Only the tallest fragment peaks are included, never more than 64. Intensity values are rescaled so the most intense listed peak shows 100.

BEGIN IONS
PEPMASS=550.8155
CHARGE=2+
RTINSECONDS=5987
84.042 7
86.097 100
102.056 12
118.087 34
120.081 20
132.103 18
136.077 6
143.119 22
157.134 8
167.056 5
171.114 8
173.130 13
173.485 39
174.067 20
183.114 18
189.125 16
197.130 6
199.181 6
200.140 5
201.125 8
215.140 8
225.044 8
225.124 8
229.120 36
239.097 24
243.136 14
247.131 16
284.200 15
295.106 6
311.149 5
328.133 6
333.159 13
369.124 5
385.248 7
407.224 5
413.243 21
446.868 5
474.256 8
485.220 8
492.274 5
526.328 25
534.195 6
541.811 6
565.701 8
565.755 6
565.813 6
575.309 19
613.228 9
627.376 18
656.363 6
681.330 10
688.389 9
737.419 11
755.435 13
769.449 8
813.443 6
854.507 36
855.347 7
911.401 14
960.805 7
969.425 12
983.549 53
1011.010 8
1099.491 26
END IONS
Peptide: GLLELTQVEV (prob. 99%)
Modified residues: none
Formula: C49H85N11O17
Monoisotopic mass: 1099.6125 Da
Precursor error: +3.6 ppm
Source protein: Protein TASOR 2 (TASOR2, Q5VWN6)
Residues: 1197-1206
Protein's organism: Homo sapiens
Neutral mass: 1099.616 Da
Annotation:
immonium L/I 86.097
immonium E 102.056
y1 118.087
a2 143.119
b2 171.114
internal LT-H2O 197.130
internal LT 215.140
internal LE-H2O 225.124
y2-H2O 229.120
internal LE 243.136
y2 247.131
b3 284.200
a4 385.248
b4 413.243
y4 474.256
b5 526.328
parent-H2O++ 541.811
y5 575.309
b6 627.376
y6 688.389
b7-H2O 737.419
b7 755.435
b8 854.507
b9 983.549

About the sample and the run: Material from Homo sapiens was analysed. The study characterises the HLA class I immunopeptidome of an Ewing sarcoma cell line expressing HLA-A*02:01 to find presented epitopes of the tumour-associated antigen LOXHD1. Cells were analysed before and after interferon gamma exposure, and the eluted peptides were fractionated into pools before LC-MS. The peptides under study were measured in the absence of a protease digestion step. Instrument used: Orbitrap Fusion.